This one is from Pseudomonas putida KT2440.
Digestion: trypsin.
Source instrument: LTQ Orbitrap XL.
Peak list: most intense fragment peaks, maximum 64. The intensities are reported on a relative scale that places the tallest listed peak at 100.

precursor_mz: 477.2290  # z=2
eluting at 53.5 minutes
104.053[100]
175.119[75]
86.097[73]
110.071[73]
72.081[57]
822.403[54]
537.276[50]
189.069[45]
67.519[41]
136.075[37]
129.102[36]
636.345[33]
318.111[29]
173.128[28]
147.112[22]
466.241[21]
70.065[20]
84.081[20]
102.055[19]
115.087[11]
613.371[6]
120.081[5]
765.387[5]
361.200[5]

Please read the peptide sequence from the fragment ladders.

The precursor at m/z 477.2290, charge 2+, has a neutral mass of 952.443 Da.

y ions, from the C-terminus, starting at water plus a proton (19.018):
y1 175.119: +156.101 = R
y3 466.241: +291.122 = possibly Q + Y (order not shown)
y4 537.276: +71.035 = A
y5 636.345: +99.069 = V
y6 765.387: +129.042 = E
y7 822.403: +57.016 = G
From the end of the y ladder to the whole peptide (MH+): 131.05 = M

b-ion series, N-terminus onward, starting at 1.007 (a proton):
b2 189.069: +188.062 = possibly G + M, or S + T (order not shown)
b3 318.111: +129.042 = E

Partial sequence: MGEVA(291.122 Da)R.

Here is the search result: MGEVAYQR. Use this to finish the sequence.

- YQ: calculated 291.122, observed 291.122
Its calculated mass is 952.444 Da, and the precursor gives 952.443.

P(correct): 99%
What each peak is:
| m/z | ion |
|---|---|
| 72.081 | immonium V |
| 102.055 | immonium E |
| 104.053 | immonium M |
| 136.075 | immonium Y |
| 175.119 | y1 |
| 189.069 | b2 |
| 318.111 | b3 |
| 466.241 | y3 |
| 537.276 | y4 |
| 636.345 | y5 |
| 765.387 | y6 |
| 822.403 | y7 |